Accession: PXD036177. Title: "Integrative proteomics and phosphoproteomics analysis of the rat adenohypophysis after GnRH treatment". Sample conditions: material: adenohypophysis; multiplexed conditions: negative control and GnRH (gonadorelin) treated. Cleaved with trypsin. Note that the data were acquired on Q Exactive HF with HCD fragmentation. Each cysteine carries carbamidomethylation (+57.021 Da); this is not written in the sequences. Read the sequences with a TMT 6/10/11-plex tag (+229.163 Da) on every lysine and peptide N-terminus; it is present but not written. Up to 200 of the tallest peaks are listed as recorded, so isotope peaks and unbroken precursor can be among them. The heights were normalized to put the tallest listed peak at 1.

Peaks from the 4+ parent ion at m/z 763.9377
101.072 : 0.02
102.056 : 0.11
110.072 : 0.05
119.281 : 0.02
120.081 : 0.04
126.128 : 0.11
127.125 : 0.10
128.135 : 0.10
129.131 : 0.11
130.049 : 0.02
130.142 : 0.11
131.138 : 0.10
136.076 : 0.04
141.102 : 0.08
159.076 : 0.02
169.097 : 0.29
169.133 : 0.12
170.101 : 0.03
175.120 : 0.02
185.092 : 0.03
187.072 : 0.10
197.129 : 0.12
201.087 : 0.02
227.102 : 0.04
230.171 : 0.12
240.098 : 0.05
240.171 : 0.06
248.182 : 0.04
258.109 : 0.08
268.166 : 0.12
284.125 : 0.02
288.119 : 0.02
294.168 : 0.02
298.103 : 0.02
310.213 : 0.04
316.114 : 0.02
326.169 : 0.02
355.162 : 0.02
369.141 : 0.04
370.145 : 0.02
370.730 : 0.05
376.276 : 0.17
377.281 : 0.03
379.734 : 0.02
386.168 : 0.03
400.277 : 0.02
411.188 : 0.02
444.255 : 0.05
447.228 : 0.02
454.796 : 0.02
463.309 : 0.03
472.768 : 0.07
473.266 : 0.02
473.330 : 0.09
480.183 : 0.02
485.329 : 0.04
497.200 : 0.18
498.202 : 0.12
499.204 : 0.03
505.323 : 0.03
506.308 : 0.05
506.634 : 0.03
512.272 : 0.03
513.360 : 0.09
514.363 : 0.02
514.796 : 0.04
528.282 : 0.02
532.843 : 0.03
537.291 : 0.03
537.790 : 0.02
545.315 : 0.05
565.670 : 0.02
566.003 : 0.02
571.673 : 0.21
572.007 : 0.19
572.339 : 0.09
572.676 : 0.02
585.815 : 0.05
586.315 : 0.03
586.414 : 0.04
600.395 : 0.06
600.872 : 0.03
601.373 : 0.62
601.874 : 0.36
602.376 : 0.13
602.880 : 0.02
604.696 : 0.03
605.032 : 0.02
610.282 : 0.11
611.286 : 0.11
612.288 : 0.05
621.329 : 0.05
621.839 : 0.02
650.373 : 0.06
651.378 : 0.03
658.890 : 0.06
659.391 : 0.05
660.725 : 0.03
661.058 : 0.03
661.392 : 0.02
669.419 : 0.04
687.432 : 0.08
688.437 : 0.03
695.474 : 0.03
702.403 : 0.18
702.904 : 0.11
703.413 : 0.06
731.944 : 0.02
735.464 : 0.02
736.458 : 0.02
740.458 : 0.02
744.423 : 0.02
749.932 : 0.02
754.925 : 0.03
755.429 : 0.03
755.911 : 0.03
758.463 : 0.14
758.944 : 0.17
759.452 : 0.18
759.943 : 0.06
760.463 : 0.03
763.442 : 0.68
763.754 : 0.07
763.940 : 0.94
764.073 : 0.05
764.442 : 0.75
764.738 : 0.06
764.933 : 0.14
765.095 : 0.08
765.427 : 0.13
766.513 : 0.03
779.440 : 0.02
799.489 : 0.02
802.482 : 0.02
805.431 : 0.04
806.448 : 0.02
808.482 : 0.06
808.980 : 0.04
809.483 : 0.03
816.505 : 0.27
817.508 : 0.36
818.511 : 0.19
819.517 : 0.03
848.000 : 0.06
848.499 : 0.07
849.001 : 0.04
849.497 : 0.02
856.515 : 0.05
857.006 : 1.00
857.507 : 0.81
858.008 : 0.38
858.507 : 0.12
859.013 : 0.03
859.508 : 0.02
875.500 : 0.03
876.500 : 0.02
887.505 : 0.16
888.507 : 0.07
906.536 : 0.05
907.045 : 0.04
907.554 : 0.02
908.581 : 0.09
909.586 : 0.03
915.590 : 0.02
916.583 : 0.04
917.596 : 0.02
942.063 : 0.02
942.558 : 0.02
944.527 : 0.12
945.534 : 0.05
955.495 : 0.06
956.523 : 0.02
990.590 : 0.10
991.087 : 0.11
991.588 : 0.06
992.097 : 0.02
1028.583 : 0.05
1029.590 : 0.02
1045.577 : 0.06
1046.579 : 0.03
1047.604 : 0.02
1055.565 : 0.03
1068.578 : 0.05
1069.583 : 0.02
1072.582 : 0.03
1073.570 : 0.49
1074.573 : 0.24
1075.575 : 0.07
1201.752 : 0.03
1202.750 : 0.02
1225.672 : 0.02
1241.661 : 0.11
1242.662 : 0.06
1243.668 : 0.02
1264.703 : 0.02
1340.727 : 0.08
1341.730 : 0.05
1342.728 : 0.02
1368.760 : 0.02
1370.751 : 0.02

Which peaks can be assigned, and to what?
y1 (376.276); y3 (586.414); y6 (908.581); y6^2 (454.796); y7^2 (532.843); y8^2 (601.373); y9^2 (658.890); y10^2 (702.403); y11^2 (758.944); y12^2 (808.482); y13^2 (857.006); y13^3 (571.673); y14^2 (906.536); y14^3 (604.696); y15^2 (942.063); y16^2 (990.590); y16^3 (660.725); b2 (400.277); b3 (513.360); b4 (600.395); b5 (687.432); b6 (758.463); b7 (887.505); b8 (944.527); b9 (1073.570); b11 (1241.661); b12 (1340.727); y9-NH3^2 (650.373); y11-H2O^2 (749.932); y13-H2O^2 (848.000); y13-NH3^2 (848.499); b5-H2O (669.419); b6-H2O (740.458); b9-H2O (1055.565); a7 (859.508); a9 (1045.577); precursor^4 (763.940); internal PA-CO (141.102); internal SA (159.076); internal PA (169.097); internal VP-CO (169.133); internal EG (187.072); internal VP (197.129); internal AE (201.087); internal EP (227.102); internal AEG-H2O (240.098); internal AEG (258.109); internal PAV (268.166); internal GEP (284.125); internal SAE (288.119); internal HR (294.168); internal EGE-H2O (298.103); internal PVL (310.213); internal EGE (316.114); internal GEPA (355.162); internal PVLSN(deam) (512.272); immonium Q (101.072); immonium E (102.056); immonium H (110.072); whole tag (230.171); tag reporter (126.128); tag reporter (127.125); tag reporter (128.135); tag reporter (129.131); tag reporter (130.142); tag reporter (131.138); internal PA M+1 (170.101); y1 M+1 (377.281); b3 M+1 (514.363); y13^3 M+1 (572.007); y13^3 M+2 (572.339); y13^3 M+3 (572.676); y8^2 M+1 (601.874); y8^2 M+2 (602.376); y8^2 M+3 (602.880); y14^3 M+1 (605.032); y9^2 M+1 (659.391); y16^3 M+1 (661.058); y16^3 M+2 (661.392); b5 M+1 (688.437); y10^2 M+1 (702.904); y11^2 M+1 (759.452); y12^2 M+1 (808.980); y12^2 M+2 (809.483); y13-NH3^2 M+1 (849.001); y13-NH3^2 M+2 (849.497); y13^2 M+1 (857.507); y13^2 M+2 (858.008); y13^2 M+3 (858.507); b7 M+1 (888.507); y14^2 M+1 (907.045); y14^2 M+2 (907.554); y6 M+1 (909.586); y15^2 M+1 (942.558); b8 M+1 (945.534); y16^2 M+1 (991.087); y16^2 M+2 (991.588); y16^2 M+3 (992.097); a9 M+1 (1046.579); b9 M+1 (1074.573); b9 M+2 (1075.575); b11 M+1 (1242.662); b11 M+2 (1243.668); b12 M+1 (1341.730); b12 M+2 (1342.728)

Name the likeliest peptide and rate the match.
GLLSSAEGEPAVPVLSN(deam)HRPPQPLK (98%)